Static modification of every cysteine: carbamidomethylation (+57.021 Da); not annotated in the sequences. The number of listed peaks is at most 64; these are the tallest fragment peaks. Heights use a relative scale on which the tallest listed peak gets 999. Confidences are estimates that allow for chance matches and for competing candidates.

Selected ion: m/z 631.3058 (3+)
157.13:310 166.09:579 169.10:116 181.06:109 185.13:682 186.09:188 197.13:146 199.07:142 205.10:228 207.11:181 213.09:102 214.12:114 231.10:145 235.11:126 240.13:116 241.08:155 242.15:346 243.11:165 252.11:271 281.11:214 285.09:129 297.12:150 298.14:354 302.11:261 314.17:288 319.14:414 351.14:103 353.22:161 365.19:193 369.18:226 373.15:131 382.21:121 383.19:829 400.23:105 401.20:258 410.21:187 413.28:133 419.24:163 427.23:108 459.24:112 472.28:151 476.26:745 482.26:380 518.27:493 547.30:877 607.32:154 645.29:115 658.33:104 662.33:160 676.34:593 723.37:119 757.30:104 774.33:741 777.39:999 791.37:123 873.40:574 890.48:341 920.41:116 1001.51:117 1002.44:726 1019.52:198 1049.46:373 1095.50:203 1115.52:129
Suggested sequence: KTENDGEVELTEAGPRF
Reliability: very high, 99%
Could also be: none
Molecular formula: C80H126N22O31
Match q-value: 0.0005
From protein: Brix domain-containing protein ZK795.3 (ZK795.3, O62518)
Residues: 230-246
Organism: Caenorhabditis elegans
Precursor neutral mass: 1890.896 Da
Order taken from the database: K1-G6, P15-R16
What each peak is:
y1 166.09
y3 419.24
y4 476.26
y5 547.30
y6 676.34
y7 777.39
y8 890.48
y9 1019.52
b6 645.29
b7 774.33
b8 873.40
b9 1002.44
b10 1115.52
y4-NH3 459.24
y6-H2O 658.33
y9-H2O 1001.51
b7-NH3 757.30
int(TE-H2O) 213.09
int(TE) 231.10

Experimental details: Sample: Caenorhabditis elegans. The sample: strain: syp-4::ha(ie29); gfp::cosa-1(meIs8); genotype: HA-tagged SYP-4, GFP-tagged COSA-1; material: meiotic nuclei from germline; time: young adult (48 hours after L1); medium: peptone-enriched nematode growth medium with E. coli OP50; treatment: bait: anti-HA antibody (SYP-4::HA); extract: anti-HA immunoprecipitation, in-gel digestion. Digestion of the proteins employed chymotrypsin.